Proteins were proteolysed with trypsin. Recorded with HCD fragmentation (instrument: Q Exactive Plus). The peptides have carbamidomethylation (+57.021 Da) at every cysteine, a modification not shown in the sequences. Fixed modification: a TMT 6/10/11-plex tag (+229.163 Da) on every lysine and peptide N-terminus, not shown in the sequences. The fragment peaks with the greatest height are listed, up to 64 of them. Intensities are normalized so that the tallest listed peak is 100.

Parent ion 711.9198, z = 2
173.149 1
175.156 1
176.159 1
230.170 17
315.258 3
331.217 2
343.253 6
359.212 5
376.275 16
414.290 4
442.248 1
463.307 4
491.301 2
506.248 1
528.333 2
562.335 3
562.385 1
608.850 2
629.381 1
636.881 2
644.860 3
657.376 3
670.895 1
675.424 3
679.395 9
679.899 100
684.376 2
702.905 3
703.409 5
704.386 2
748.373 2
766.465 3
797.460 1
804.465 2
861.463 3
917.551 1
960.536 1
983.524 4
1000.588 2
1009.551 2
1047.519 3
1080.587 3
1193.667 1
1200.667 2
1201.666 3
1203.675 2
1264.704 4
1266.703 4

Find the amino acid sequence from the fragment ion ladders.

Precursor at m/z 711.9198 and 2+, hence neutral mass 1421.825 Da.

Starting from water plus a proton (19.018), the y series reads from the C-terminus:
y1 376.275: +357.257 = K(+229.16)
y2 463.307: +87.032 = S
y ion 766.465: +303.158 = a gap that fits F + R (order open)
y ion 1009.551: +243.086 = a gap that fits D + Q, or E + N, or G + W (order open)
y ion 1080.587: +71.036 = A
What remains between the final y ion and the whole peptide (MH+)? 342.25 = L/I with the terminal +229.16

b ladder, read from the N-terminal end, beginning with a proton (1.007):
b1 343.253: +342.246 = L/I with the terminal +229.16
b2 414.290: +71.037 = A
b3 528.333: +114.043 = N
b4 657.376: +129.043 = E
b6 861.463: +204.087 = a gap that fits F + G (order open)
b7 960.536: +99.073 = V
Last b ion to MH+ minus water: 444.29 = a gap that fits K(+229.16) + S (order open)

Reading, N- to C-terminus: LANE(204.087 Da)VSK (unresolved stretches are given as masses). Each L may be isoleucine.

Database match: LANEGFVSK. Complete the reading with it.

204.087: GF, 204.090 by calculation
Whole peptide: calculated 1421.828 Da, measured 1421.825.

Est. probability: 0.99
Fragment matches:
tag ion 230.170
a1 315.258
b1 343.253
y1 376.275
b2 414.290
y2 463.307
b3 528.333
a4 629.381
b4 657.376
precursor-NH3²⁺ 703.409
y5 766.465
b6 861.463
b7 960.536
y7 1009.551
y8 1080.587
Looks chimeric with: EM[Oxidation]LEIADK [z=2] - y2 491.301, b2 506.248, y3 562.335, y4 675.424, b4 748.373, y5 804.465, y6 917.551, b7 1047.519